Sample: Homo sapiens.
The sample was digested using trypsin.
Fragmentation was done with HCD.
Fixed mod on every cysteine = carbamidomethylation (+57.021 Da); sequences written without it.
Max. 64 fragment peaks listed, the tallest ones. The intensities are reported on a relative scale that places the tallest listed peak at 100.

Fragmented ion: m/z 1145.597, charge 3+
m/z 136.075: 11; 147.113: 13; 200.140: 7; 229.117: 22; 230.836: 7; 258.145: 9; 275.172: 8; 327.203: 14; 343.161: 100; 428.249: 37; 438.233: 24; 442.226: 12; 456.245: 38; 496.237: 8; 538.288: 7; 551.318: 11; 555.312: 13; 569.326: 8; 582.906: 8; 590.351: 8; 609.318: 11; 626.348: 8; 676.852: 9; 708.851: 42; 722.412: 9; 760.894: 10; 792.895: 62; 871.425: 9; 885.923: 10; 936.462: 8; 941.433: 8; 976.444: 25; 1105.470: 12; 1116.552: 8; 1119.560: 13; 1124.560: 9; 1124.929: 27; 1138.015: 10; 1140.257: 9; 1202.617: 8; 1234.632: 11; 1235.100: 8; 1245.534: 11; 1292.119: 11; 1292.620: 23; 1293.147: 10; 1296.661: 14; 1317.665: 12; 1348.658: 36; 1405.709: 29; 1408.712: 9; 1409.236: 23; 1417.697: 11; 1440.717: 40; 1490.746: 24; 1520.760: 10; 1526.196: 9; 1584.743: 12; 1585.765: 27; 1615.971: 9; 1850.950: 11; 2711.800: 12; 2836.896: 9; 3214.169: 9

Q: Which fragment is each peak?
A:
* 147.113 = y1
* 275.172 = y2
* 438.233 = y3
* 551.318 = y4
* 941.433 = y7
* 708.851 = y11 2+
* 792.895 = y13 2+
* 1234.632 = y21 2+
* 1292.119 = y22 2+
* 1348.658 = y23 2+
* 1440.717 = y25 2+
* 229.117 = b2
* 343.161 = b3
* 456.245 = b4
* 555.312 = b5
* 626.348 = b6
* 258.145 = y2-NH3
* 676.852 = y11-CH4SO 2+
* 760.894 = y13-CH4SO 2+
* 1202.617 = y21-CH4SO 2+
* 538.288 = b5-NH3
* 609.318 = b6-NH3
* 722.412 = b7-NH3
* 1490.746 = b27-NH3 2+
* 428.249 = a4
* 327.203 = internal NLV
* 442.226 = internal DNLV
* 136.075 = Y immonium
* 1292.620 = y22 2+ 13C

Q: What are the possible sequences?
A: {"LDNLVAILDINRLGQSDPAPLQHQM[Oxidation]DIYQK": "99%"}